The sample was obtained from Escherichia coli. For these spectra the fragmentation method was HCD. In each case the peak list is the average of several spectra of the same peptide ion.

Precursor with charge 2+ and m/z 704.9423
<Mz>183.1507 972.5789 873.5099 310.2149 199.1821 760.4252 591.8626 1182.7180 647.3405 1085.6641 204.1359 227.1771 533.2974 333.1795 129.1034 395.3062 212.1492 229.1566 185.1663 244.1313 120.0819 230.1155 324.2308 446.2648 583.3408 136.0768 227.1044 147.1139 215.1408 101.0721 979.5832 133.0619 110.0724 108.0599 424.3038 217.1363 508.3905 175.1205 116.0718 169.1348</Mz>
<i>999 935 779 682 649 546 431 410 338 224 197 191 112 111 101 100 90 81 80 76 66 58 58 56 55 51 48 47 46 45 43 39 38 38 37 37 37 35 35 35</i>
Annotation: 147.1139 -> y1 +K | 204.1359 -> y2 +G | 333.1795 -> y3 +E | 446.2648 -> y4 +L | 533.2974 -> y5 +S | 647.3405 -> y6 +N | 760.4252 -> y7 +L | 873.5099 -> y8 +I | 972.5789 -> y9 +V | 1085.6641 -> y10 +L | 1182.7180 -> y11 +P | 591.8626 -> y11²⁺ | 227.1771 -> b2 +LI | 324.2308 -> b3 +P | 129.1034 -> y1-H2O | 199.1821 -> a2 | 310.2149 -> int(PLV)
Best candidate: LIPLVILNSLEGK
Posterior probability: 0.99
Lower-ranked matches: none found
Mods: none
Intensity explained: 73%